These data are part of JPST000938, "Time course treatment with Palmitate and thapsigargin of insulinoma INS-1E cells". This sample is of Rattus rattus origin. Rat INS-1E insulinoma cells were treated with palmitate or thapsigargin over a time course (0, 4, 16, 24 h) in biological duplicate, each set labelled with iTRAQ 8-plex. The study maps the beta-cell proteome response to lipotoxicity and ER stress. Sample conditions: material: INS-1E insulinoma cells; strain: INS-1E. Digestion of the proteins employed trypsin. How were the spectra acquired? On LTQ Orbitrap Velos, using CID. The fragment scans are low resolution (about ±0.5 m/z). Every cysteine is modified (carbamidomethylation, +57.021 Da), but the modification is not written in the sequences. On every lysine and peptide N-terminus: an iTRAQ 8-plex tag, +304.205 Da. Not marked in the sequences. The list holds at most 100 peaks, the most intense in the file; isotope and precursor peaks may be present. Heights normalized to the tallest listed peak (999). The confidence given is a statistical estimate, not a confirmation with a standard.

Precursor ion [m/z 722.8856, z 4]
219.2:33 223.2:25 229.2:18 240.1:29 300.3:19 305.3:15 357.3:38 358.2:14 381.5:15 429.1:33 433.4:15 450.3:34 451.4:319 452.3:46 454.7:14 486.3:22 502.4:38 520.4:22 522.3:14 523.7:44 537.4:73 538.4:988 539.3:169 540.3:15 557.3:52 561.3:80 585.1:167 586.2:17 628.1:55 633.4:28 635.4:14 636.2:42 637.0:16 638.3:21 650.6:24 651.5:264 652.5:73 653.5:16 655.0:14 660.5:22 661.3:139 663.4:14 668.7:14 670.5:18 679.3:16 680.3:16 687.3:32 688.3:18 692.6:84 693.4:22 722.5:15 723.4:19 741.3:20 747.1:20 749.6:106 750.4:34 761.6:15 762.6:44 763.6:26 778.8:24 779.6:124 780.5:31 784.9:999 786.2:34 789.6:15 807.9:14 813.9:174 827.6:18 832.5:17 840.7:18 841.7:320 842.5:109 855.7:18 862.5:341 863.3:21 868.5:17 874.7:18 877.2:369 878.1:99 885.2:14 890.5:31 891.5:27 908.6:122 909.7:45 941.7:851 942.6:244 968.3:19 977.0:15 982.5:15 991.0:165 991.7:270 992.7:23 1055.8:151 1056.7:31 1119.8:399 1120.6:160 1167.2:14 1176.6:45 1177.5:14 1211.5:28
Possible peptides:
1. AM(+15.99)DFDRDVLNALAEVEQLSK	0.99
Modifications: oxidation on M2; Share of listed intensity explained: 64%; Cleavages seen: 12 of 19; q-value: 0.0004; Protein: Laminin subunit beta-1 (Lamb1, A0A8I5ZQ25); Position in protein: 1492-1511; Observed mass: 2887.513 Da
Marked peaks:
451.4	y1
538.4	y2
651.5	y3
779.6	y4
908.6	y5
638.3	b3
692.6	b9 2+
749.6	b10 2+
784.9	b11 2+
841.7	b12 2+
877.2	b13 2+
941.7	b14 2+
991.0	b15 2+
1055.8	b16 2+
1119.8	b17 2+
520.4	y2-H2O
633.4	y3-H2O
762.6	y4-NH3
890.5	y5-H2O
452.3	y1 isotope
539.3	y2 isotope
652.5	y3 isotope
763.6	y4-NH3 isotope
780.5	y4 isotope
909.7	y5 isotope